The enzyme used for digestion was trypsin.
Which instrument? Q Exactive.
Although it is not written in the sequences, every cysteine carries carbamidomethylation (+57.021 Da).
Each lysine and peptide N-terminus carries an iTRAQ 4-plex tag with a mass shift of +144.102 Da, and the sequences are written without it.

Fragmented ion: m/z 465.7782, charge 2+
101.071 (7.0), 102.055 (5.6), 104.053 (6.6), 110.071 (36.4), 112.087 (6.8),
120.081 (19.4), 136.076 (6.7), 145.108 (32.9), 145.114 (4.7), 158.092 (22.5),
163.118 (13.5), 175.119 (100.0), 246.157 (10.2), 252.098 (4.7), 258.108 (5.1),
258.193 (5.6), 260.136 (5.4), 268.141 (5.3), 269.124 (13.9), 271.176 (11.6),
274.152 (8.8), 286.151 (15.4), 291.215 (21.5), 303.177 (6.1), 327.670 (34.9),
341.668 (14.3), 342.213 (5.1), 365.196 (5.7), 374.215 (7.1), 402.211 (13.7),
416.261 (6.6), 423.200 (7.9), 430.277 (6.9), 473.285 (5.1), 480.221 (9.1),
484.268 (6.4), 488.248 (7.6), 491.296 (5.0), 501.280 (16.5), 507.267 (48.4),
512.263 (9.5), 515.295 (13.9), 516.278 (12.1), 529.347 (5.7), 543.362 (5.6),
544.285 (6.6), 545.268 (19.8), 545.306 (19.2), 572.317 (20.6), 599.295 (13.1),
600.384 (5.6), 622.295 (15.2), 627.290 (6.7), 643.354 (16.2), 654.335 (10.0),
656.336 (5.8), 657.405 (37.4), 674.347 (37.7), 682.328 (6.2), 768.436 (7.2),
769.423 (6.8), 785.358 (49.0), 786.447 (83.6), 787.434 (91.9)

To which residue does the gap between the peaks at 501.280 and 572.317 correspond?
The spacing comes out at 71.037. That corresponds to alanine (A), residue mass 71.037.

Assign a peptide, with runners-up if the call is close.
EGAVAALR
Assignment confidence: near certain, 99%

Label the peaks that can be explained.
- 175.12: y1
- 430.28: y4
- 529.35: y5
- 600.38: y6
- 657.41: y7
- 274.15: b1
- 402.21: b3
- 501.28: b4
- 572.32: b5
- 643.35: b6
- 158.09: y1-NH3
- 271.18: y2-NH3
- 342.21: y3-NH3
- 246.16: a1
- 303.18: a2
- 374.22: a3
- 473.29: a4
- 102.06: immonium E
- 112.09: immonium R-NH3
- 145.11: whole tag

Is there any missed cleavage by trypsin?
No site was missed.

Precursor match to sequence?
m/z calculated: 465.7781. Resulting error: +0.2 ppm.

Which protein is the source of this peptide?
Serine/threonine-protein kinase mTOR (Mtor, Q9JLN9), residues 207 to 214.